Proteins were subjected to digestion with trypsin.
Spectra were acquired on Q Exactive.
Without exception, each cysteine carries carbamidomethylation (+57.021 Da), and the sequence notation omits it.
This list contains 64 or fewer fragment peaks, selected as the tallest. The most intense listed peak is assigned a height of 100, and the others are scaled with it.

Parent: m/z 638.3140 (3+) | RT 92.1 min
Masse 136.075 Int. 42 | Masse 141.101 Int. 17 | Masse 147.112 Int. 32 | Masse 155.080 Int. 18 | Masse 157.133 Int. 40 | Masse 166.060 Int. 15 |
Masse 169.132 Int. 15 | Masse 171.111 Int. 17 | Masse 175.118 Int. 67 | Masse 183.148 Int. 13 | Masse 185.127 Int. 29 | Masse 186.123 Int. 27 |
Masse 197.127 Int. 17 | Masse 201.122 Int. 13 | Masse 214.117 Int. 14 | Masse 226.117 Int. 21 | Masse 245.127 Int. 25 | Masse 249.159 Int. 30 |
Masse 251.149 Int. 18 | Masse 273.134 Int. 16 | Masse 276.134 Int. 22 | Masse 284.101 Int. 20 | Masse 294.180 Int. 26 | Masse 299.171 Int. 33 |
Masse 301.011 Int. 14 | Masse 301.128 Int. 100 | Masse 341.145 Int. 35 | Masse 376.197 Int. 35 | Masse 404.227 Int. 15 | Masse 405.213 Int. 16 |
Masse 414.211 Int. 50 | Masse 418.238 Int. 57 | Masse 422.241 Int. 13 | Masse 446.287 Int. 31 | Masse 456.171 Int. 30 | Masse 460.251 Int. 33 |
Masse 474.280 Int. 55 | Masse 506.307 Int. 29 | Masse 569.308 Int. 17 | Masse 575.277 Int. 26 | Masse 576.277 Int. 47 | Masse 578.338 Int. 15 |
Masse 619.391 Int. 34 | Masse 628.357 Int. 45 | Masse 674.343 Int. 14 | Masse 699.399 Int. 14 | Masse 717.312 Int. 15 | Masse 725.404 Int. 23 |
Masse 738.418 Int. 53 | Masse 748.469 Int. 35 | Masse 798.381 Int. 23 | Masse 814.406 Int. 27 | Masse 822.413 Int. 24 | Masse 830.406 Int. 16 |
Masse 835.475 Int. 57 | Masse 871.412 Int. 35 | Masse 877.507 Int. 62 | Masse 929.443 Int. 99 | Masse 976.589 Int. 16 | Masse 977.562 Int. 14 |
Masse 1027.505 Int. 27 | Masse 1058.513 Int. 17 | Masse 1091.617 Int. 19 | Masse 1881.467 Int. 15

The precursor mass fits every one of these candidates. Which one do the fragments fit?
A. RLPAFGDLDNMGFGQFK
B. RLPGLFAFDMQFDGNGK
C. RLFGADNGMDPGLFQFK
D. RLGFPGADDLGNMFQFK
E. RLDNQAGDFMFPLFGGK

Selected: D, RLGFPGADDLGNMFQFK.

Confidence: firm, 99%
Interpreted peaks: y_1 147.112 | int PGA 226.117 | y_2 294.180 | int PGAD 341.145 | y_3-H2O 404.227 | y_3-NH3 405.213 | y_3 422.241 | a_4 446.287 | int PGADD 456.171 | b_4 474.280 | y_4 569.308 | b_6 628.357 | b_7 699.399 | b_8 814.406 | y_7 871.412 | b_9 929.443